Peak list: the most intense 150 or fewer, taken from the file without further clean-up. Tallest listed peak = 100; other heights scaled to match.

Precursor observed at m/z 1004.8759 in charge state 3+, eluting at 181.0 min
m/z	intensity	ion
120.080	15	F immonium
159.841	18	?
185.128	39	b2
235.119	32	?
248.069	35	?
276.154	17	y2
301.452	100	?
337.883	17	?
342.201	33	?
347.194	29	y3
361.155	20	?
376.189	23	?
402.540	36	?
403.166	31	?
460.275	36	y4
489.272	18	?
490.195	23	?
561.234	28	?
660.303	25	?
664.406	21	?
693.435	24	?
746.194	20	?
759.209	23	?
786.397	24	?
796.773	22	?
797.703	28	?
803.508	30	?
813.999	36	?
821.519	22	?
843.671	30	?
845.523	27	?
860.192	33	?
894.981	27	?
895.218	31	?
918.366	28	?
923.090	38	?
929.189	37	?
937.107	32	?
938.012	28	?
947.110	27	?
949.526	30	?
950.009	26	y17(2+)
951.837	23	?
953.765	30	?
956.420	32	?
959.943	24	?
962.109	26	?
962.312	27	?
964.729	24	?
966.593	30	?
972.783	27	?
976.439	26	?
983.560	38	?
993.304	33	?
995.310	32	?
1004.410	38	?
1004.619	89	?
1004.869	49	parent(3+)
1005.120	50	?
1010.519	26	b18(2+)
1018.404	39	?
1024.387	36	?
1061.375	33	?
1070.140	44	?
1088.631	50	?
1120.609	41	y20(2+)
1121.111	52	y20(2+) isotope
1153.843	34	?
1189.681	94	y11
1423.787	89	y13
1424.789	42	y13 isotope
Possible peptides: {"IASC[Carbamidomethyl]LEVLDLFLSQPHPVLSSFVLAEK": "fairly confident, 90%"}
Formula: C139H222N32O40S | Monoisotopic mass: 3011.6042 Da | Share of listed intensity explained: 23% | Bond coverage: 9 of 26

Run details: Sampled organism(s): Sus scrofa domesticus. Protease for the digest: trypsin. These are HCD spectra acquired on Q Exactive HF.